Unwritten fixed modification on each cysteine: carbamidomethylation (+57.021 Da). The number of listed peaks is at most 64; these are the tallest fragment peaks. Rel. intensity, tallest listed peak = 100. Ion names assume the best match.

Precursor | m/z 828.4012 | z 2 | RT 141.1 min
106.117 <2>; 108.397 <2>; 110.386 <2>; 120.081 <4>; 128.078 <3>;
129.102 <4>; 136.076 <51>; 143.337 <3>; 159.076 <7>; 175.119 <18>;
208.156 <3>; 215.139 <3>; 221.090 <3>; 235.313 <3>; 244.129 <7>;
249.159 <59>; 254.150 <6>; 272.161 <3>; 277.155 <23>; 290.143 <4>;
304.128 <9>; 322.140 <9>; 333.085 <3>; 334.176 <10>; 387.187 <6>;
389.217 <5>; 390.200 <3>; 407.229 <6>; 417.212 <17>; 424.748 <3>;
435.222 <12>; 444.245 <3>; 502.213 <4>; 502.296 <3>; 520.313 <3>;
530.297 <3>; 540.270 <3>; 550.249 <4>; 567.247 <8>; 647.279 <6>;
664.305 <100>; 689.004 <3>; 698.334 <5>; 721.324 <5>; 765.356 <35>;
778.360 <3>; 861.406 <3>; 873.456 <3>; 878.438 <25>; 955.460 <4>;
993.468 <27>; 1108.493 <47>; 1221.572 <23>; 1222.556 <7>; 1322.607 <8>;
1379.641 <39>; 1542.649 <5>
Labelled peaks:
y1 +R	175.119
y2 +D	290.143
y5 +GGY	567.247
y6 +P	664.305
y7 +T	765.356
y8 +L	878.438
y9 +D	993.468
y10 +D	1108.493
y11 +L	1221.572
y12 +T	1322.607
y13 +G	1379.641
b2 +IY	277.155
b3 +G	334.176
b4 +T	435.222
b7 +LDD	778.360
y6-NH3	647.279
y8-NH3	861.406
b4-H2O	417.212
b5-H2O	530.297
a2	249.159
a4	407.229
GT internal	159.076
TL internal	215.139
YG internal	221.090
GTL-H2O internal	254.150
GTL internal	272.161
YGT-H2O internal	304.128
YGT internal	322.140
GTLD internal	387.187
imm. Y	136.076
Peptide: IYGTLDDLTPGGYDR, 99%
Elemental formula: C73H110N18O26; Monoisotopic mass: 1654.7839 Da; Precursor mass error: +2.4 ppm; Bonds covered: 11 of 14; Organism: Physcomitrium patens; Termini: one end was not made by the enzyme

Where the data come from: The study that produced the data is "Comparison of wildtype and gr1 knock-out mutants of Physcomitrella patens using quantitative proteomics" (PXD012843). The sample is from Physcomitrium patens. Sample conditions: material: protonema; treatment: high light; time: 1 h; mixed genotypes: wild type background (plastid roGFP2 sensor line) and gr1 knockout. Enzymatic digestion was performed using trypsin. The instrument was Q Exactive, and the fragmentation method was HCD.